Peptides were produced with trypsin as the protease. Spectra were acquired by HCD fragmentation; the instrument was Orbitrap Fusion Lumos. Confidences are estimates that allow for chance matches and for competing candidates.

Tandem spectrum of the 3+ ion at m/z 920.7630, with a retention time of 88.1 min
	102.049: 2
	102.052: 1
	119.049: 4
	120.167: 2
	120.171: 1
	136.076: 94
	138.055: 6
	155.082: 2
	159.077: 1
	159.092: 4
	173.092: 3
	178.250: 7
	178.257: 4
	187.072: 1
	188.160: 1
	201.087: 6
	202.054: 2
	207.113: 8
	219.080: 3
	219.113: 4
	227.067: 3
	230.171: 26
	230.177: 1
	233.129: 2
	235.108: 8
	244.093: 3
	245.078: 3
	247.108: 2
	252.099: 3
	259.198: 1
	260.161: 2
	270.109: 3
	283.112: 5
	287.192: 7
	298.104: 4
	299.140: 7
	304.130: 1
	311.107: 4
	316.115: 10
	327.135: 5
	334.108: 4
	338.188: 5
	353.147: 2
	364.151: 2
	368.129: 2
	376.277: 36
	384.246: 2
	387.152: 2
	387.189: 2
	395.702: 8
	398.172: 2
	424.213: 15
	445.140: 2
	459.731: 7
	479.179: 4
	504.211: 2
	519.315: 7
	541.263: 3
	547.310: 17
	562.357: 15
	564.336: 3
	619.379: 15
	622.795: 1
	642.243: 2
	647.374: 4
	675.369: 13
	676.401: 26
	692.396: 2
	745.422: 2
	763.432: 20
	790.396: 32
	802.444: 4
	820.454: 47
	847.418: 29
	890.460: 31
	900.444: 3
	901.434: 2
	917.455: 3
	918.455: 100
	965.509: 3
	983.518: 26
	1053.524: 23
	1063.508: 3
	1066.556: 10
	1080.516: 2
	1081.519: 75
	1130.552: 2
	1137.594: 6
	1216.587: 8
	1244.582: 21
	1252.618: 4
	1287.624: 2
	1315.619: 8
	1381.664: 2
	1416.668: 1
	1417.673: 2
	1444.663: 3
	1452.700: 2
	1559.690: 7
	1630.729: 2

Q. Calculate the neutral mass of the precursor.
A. Subtract 1.00728 from the m/z and multiply the result by 3: 2759.267 Da.

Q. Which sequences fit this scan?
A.
- (tmt)-GPYQDGAYYAEDAM(ox)YGSGGWK(tmt) (99%)

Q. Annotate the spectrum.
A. 136.08 (Y immonium), 159.08 (int. DA-CO), 159.09 (W immonium), 173.09 (int. AE-CO), 187.07 (int. DA), 201.09 (int. AE), 207.11 (int. AY-CO), 219.08 (int. AM(ox)), 227.07 (int. ED-H2O), 230.17 (cleaved tag), 235.11 (int. AY), 244.09 (int. QD), 245.08 (int. ED), 259.20 (a1+), 283.11 (int. M(ox)Y-CO), 287.19 (b1+), 298.10 (int. AED-H2O), 299.14 (int. YY-CO), 311.11 (int. M(ox)Y), 316.12 (int. AED), 327.14 (int. YY), 334.11 (int. DAM(ox)), 364.15 (int. YAE), 368.13 (int. M(ox)YG), 376.28 (y1+), 384.25 (b2+), 387.15 (int. AEDA), 398.17 (int. AYY), 479.18 (int. YAED), 504.21 (int. PYQD), 519.32 (a3+), 547.31 (b3+), 562.36 (y2+), 619.38 (y3+), 647.37 (a4+), 675.37 (b4+), 676.40 (y4+), 745.42 (y5-H2O+), 763.43 (y5+), 790.40 (b5+), 802.44 (y6-H2O+), 820.45 (y6+), 847.42 (b6+), 890.46 (a7+), 900.44 (b7-H2O+), 901.43 (b7-NH3+), 918.46 (b7+), 965.51 (y7-H2O+), 983.52 (y7+), 1053.52 (a8+), 1063.51 (b8-H2O+), 1066.56 (y8-CH4SO+), 1081.52 (b8+), 1130.55 (y8+), 1137.59 (y9-CH4SO+), 1216.59 (a9+), 1244.58 (b9+), 1252.62 (y10-CH4SO+), 1287.62 (a10+), 1315.62 (b10+), 1381.66 (y11-CH4SO+), 1416.67 (a11+), 1417.67 (a11+ iso1), 1444.66 (b11+), 1452.70 (y12-CH4SO+), 1559.69 (b12+), 1630.73 (b13+)

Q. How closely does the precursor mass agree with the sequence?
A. Calculated m/z 920.7599 implies an error of +3.3 ppm.

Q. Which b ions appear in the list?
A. b1, b2, b3, b4, b5, b6, b7, b8, b9, b10, b11, b12 and b13.